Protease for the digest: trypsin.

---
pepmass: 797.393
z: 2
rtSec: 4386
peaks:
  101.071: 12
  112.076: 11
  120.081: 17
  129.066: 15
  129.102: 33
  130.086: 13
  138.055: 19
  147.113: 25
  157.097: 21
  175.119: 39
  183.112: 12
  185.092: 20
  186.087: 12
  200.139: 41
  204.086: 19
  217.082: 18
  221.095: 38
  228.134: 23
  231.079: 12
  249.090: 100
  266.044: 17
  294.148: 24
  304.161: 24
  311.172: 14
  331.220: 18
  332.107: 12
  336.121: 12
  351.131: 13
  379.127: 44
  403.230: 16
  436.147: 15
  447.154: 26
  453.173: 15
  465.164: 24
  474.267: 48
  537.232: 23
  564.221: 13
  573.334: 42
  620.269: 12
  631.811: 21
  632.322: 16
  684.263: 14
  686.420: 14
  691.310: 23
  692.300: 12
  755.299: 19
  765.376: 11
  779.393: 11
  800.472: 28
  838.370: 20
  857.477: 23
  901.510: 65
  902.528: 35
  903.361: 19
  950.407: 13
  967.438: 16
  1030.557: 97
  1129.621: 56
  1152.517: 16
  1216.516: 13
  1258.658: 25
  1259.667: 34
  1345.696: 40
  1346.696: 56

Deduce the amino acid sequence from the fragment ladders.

The precursor appears at m/z 797.393 with charge 2+; its neutral mass is 1592.771 Da.

y ladder from the C-terminus, baseline water + proton = 19.018:
y1 175.119: +156.101 = R
y2 304.161: +129.042 = E
y3 403.230: +99.069 = V
y4 474.267: +71.037 = A
y5 573.334: +99.067 = V
y6 686.420: +113.086 = L/I
y8 901.510: +215.090 = a gap (could be N + T, or Q + S, in either order)
y9 1030.557: +129.047 = E
y10 1129.621: +99.064 = V
y11 1258.658: +129.037 = E
y12 1345.696: +87.038 = S
Interval from the last y ion to the full peptide (MH+): 248.08 = a gap (could be M(+15.99) + T, in either order)

The b series goes from the N-terminus, and its starting value is a proton (1.007):
b2 249.090: +248.083 = a gap (could be M(+15.99) + T, in either order)
b3 336.121: +87.031 = S
b4 465.164: +129.043 = E

The steps fix {248.083}SEVE{215.090}LVAVER, where a mass stands for residues that they leave open. Each L may be isoleucine.

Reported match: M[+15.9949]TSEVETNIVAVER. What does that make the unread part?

The gap of 248.083 is M[+15.9949]T, calculated 248.083.
The gap of 215.090 is TN, calculated 215.091.
Total: 1592.772 Da calculated, 1592.771 Da from the precursor.

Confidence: firm
Identified fragments:
y1+: 175.12
b2-CH4SO+: 185.09
int. NI-CO: 200.14
int. SE: 217.08
a2+: 221.10
int. NI: 228.13
b2-H2O+: 231.08
b2+: 249.09
y2+: 304.16
b3+: 336.12
y3+: 403.23
b4-H2O+: 447.15
b4+: 465.16
y4+: 474.27
y5+: 573.33
y6+: 686.42
y8+: 901.51
y9+: 1030.56
y10+: 1129.62
y11+: 1258.66
y11+ 13C: 1259.67
y12+: 1345.70
y12+ 13C: 1346.70